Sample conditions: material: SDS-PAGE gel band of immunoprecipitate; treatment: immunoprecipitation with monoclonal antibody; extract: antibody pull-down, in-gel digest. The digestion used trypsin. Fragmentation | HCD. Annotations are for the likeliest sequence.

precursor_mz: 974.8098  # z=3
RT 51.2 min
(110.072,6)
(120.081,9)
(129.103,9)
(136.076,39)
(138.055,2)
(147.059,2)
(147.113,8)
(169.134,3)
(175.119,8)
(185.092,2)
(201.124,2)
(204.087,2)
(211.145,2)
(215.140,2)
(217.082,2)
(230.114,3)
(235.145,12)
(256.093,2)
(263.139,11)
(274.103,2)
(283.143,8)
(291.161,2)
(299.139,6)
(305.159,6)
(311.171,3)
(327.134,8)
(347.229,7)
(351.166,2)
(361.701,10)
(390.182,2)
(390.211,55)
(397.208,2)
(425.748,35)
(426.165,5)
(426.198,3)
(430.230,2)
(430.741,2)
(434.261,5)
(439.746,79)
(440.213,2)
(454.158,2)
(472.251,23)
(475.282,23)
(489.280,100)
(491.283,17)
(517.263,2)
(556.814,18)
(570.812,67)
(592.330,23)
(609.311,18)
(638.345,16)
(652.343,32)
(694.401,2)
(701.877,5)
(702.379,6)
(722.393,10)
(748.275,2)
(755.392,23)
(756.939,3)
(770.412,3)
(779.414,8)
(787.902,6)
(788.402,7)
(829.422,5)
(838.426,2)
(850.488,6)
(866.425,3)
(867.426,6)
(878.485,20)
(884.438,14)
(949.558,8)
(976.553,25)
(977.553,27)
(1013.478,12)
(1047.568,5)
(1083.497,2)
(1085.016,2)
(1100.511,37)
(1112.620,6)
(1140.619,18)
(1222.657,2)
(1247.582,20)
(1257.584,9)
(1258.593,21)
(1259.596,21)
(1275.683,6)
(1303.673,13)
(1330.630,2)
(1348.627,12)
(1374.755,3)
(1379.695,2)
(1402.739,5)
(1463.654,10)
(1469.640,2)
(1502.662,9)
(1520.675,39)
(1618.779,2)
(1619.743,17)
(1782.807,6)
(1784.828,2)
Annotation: 147.113 -> y1, 347.229 -> y3, 434.261 -> y4, 491.283 -> y5, 592.330 -> y6, 755.392 -> y7, 884.438 -> y8, 1013.478 -> y9, 1100.511 -> y10, 1247.582 -> y11, 1348.627 -> y12, 1463.654 -> y13, 1520.675 -> y14, 1619.743 -> y15, 1782.807 -> y16, 472.251 -> b4, 609.311 -> b5, 305.159 -> b5^2+, 722.393 -> b6, 361.701 -> b6^2+, 779.414 -> b7, 390.211 -> b7^2+, 878.485 -> b8, 439.746 -> b8^2+, 977.553 -> b9, 489.280 -> b9^2+, 1140.619 -> b10, 570.812 -> b10^2+, 1303.673 -> b11, 652.343 -> b11^2+, 1402.739 -> b12, 701.877 -> b12^2+, 787.902 -> b14^2+, 838.426 -> b15^2+, 129.103 -> y1-18, 866.425 -> y8-18, 1502.662 -> y14-18, 120.081 -> b2-17^2+, 430.741 -> b8-18^2+, 829.422 -> b15-18^2+, 694.401 -> a6, 850.488 -> a8, 949.558 -> a9, 1112.620 -> a10, 1275.683 -> a11, 1374.755 -> a12, 201.124 -> internal VT, 217.082 -> internal TD, 235.145 -> internal VY-28, 256.093 -> internal GDT-18, 263.139 -> internal VY, 274.103 -> internal GDT, 299.139 -> internal YY-28, 327.134 -> internal YY, 110.072 -> imm H, 136.076 -> imm Y, 702.379 -> b12^2+ isotope, 788.402 -> b14^2+ isotope
Match: RVTDHLGVVYYVGDTFSEEYTGSSLK
How sure: very high
Modified residues: none; Molecular formula: C131H196N32O44; Theoretical neutral mass: 2921.4083 Da; Intensity explained: 78%; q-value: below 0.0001; Source protein: DnaJ homolog subfamily B member 12 (DNAJB12, Q9NXW2); Position in protein: 286-311; Neutral mass: 2921.408 Da; Order not fixed by the main ion series: R1-D4, S24-L25